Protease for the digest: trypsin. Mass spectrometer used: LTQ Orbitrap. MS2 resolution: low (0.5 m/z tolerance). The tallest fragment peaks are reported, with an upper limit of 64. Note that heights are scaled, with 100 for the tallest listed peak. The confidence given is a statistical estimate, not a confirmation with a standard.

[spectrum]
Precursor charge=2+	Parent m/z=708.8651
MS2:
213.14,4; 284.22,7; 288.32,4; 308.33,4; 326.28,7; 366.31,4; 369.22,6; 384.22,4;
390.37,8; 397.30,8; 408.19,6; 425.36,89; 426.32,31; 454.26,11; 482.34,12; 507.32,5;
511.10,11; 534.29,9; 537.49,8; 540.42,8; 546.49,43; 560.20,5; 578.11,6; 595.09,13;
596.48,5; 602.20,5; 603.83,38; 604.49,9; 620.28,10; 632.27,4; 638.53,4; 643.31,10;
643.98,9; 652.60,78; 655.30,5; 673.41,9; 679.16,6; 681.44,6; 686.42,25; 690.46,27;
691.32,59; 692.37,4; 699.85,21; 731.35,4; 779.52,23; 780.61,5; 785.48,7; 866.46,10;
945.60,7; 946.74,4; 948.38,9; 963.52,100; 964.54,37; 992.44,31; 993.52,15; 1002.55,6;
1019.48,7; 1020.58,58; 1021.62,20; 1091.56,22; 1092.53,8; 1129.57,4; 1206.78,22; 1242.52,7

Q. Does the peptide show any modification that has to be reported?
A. None.

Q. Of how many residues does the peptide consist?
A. 14 residues.

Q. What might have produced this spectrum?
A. LPDAGPSAPADHLR, high, 99%

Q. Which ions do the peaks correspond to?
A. y2 288.32, y3 425.36, y4 540.42, y7 779.52, y7^2 390.37, y8 866.46, y9 963.52, y9^2 482.34, y10 1020.58, y10^2 511.10, y11 1091.56, y11^2 546.49, y12 1206.78, y12^2 603.83, y13^2 652.60, b3 326.28, b4 397.30, b5 454.26, b11 992.44, b12 1129.57, b13 1242.52, y3-NH3 408.19, y6-H2O 690.46, y9-H2O 945.60, y10-H2O 1002.55, y13-H2O^2 643.31, b3-H2O 308.33, b6-NH3 534.29, b7-H2O 620.28, b8-H2O 691.32, a4 369.22, a8 681.44, precursor-H2O^2 699.85, y3 13C 426.32, y7 13C 780.61, y9-H2O 13C 946.74, y9 13C 964.54, b11 13C 993.52, y10 13C 1021.62, y11 13C 1092.53

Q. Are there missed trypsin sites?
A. No, none.

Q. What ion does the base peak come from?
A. That peak, m/z 963.52, is y9: the last 9 residues (PSAPADHLR), charge 1+.